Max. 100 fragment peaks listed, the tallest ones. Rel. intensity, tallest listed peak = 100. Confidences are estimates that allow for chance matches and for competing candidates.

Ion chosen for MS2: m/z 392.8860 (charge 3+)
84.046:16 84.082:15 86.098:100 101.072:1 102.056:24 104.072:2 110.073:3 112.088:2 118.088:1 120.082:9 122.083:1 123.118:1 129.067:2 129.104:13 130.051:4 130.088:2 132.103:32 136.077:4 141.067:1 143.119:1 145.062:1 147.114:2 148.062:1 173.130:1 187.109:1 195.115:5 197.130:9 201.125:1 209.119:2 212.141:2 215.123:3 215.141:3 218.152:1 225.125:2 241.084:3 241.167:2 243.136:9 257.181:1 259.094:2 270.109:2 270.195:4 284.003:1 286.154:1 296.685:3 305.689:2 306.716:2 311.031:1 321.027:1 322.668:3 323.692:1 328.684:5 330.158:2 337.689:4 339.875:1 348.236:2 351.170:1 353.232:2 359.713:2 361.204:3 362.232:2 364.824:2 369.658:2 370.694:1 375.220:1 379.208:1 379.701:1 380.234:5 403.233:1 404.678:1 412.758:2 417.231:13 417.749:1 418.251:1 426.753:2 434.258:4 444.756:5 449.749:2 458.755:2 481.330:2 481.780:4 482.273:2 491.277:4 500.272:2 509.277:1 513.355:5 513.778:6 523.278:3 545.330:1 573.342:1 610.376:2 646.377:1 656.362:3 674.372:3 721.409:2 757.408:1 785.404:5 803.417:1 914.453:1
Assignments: 84.046 [E-H2O immonium], 84.082 [K-NH3 immonium], 86.098 [L/I immonium], 102.056 [E immonium], 112.088 [R-NH3 immonium], 132.103 [y1], 209.119 [b3++], 241.084 [internal EE-H2O], 243.136 [y2-H2O], 259.094 [internal EE], 270.195 [b2], 328.684 [b5-H2O++], 337.689 [b5++], 353.232 [b3-CH4SO], 417.231 [b3], 449.749 [b7-H2O++], 458.755 [b7++], 481.330 [b4-CH4SO], 500.272 [internal KELE], 523.278 [b8++], 545.330 [b4], 610.376 [b5-CH4SO], 646.377 [a5], 656.362 [b5-H2O], 674.372 [b5]
Sequences that fit: {"RLM[Oxidation]KELEEI": "98%"}
Modifications: oxidation on M3
Monoisotopic mass: 1175.6220 Da
Precursor mass error: +12.0 ppm
Backbone bonds with an ion: 6 of 8

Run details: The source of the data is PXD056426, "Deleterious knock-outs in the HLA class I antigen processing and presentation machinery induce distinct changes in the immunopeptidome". The sample was taken from Homo sapiens. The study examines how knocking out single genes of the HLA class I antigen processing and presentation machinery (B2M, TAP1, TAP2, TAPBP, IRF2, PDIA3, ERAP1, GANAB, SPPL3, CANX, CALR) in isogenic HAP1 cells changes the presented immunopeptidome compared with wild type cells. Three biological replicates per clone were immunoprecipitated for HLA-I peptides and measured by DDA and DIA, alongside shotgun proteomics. Conditions of this sample: strain: HAP1; material: cultured cells; extract: HLA class I immunopeptides (W6/32 immunoprecipitation). No enzymatic digestion preceded the measurement of these peptides. Instrument: Q Exactive HF (fragmentation by HCD).